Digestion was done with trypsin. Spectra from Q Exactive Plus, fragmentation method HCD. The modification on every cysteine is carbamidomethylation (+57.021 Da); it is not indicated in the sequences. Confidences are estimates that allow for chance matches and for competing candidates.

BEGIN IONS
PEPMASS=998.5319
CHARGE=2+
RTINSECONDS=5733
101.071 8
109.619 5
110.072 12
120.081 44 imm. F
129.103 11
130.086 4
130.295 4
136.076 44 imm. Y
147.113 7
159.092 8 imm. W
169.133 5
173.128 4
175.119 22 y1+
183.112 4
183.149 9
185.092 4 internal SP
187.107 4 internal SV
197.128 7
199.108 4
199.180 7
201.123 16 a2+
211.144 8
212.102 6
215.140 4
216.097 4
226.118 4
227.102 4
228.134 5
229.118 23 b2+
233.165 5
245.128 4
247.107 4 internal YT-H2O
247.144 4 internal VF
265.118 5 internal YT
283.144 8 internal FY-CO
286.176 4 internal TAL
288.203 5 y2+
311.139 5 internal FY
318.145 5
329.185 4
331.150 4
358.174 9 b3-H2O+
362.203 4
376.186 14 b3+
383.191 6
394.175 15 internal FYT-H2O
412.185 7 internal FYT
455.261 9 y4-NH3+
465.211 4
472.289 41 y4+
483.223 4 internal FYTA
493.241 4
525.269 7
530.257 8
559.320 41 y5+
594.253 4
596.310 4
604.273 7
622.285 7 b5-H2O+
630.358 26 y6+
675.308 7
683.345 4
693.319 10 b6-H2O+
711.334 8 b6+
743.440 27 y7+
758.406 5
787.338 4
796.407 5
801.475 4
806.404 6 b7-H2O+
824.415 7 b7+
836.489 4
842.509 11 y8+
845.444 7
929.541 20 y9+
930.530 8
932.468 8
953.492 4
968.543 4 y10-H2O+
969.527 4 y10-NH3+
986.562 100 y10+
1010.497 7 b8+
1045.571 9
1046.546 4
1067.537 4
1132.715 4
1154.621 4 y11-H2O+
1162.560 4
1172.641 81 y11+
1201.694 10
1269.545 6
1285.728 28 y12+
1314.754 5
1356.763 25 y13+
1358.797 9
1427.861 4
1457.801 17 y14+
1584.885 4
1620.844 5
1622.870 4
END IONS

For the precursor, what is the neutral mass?
Taking the proton mass 1.00728 off the m/z and then multiplying by 2 gives 1995.049 Da.

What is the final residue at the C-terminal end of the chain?
R, that is, arginine.

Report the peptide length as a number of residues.
It has 18 residues.

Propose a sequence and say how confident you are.
EVFYTALWGSVLASPSIR
Probability: 99%
Alternatives: n/a

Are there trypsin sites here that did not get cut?
None.

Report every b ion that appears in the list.
b2, b3, b6, b7 and b8.